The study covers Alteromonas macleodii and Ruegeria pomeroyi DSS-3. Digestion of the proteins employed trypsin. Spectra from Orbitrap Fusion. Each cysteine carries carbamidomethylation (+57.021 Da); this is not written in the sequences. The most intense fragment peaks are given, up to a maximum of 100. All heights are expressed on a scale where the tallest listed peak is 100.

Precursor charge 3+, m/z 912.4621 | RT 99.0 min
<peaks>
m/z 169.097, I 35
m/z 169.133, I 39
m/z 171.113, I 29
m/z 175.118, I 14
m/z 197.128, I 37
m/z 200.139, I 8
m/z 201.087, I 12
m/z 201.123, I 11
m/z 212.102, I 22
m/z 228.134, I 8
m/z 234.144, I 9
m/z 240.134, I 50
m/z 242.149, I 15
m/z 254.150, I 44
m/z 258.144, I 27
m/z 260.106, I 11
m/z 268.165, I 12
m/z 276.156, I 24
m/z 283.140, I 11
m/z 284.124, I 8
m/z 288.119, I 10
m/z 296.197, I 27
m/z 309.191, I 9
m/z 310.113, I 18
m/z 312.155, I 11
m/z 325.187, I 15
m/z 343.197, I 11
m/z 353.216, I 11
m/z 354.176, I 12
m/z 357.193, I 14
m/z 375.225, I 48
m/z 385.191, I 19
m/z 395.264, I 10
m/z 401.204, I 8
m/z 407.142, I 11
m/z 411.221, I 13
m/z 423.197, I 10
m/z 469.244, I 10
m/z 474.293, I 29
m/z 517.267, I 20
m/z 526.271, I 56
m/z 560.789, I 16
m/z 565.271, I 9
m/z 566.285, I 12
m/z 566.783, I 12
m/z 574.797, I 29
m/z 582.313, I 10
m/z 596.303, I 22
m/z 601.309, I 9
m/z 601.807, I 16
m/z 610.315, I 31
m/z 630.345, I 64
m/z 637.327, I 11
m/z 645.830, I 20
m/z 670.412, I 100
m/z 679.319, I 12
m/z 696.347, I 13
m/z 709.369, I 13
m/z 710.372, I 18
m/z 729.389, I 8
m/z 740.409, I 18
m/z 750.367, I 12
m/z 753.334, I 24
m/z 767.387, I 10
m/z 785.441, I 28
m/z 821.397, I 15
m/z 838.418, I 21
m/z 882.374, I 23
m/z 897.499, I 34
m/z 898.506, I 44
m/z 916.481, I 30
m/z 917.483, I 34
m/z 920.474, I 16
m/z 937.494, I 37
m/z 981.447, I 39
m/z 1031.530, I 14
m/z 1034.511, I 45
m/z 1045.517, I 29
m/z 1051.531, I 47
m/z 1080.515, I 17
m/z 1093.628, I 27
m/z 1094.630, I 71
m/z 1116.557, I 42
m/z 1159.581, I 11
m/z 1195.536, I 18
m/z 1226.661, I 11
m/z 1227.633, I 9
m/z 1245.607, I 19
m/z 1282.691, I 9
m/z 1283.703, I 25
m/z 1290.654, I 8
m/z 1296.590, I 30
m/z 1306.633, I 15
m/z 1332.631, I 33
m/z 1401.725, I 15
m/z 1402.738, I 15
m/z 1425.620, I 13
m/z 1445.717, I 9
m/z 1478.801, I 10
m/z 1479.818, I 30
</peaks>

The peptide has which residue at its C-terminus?
Lysine (K).

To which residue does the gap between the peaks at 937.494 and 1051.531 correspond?
With a residue mass of 114.043, asparagine (N) matches the gap of 114.037.

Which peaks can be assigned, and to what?
y6 at 670.412 | b10 2+ at 526.271 | int PAA at 240.134 | y3 at 375.225 | b10 at 1051.531 | b10-NH3 at 1034.511 | y10 at 1116.557 | int PV-CO at 169.133 | int PV at 197.128 | b9 at 937.494 | int PA at 169.097 | y8 isotope at 917.483 | y12 at 1332.631 | b12 2+ at 610.315 | y8 at 916.481 | y9 at 1045.517 | int VA at 171.113 | y4 at 474.293 | b11 2+ at 574.797 | y7 at 785.441 | y2-H2O at 258.144 | int PVV at 296.197 | y2 at 276.156 | int NP at 212.102 | b8 at 838.418 | b13 2+ at 645.830 | b10-H2O 2+ at 517.267 | y11 at 1245.607 | b9-NH3 at 920.474 | b12-NH3 2+ at 601.807 | int AAV at 242.149 | b8-NH3 at 821.397 | int DPVV at 411.221 | b6 at 696.347 | b11-NH3 2+ isotope at 566.783 | b11-NH3 2+ at 566.285 | int NPAA at 354.176 | b7-NH3 at 750.367 | b6-NH3 at 679.319 | int EA at 201.087 | int AALS at 343.197 | int PAAL at 353.216 | int NPA at 283.140 | int DPV at 312.155 | b13-NH3 2+ at 637.327 | b13-CH4SO at 1226.661 | int LS at 201.123 | b7 at 767.387 | int PVVV at 395.264 | b9 2+ at 469.244 | int SEA at 288.119 | y13 at 1445.717 | b12-H2O 2+ at 601.309 | int ALSE at 401.204 | a2 at 200.139 | b13 at 1290.654 | b2 at 228.134

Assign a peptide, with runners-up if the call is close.
  QVAM(+15.99)HIAAVNPAALSEAEMDPVVVEK | 99%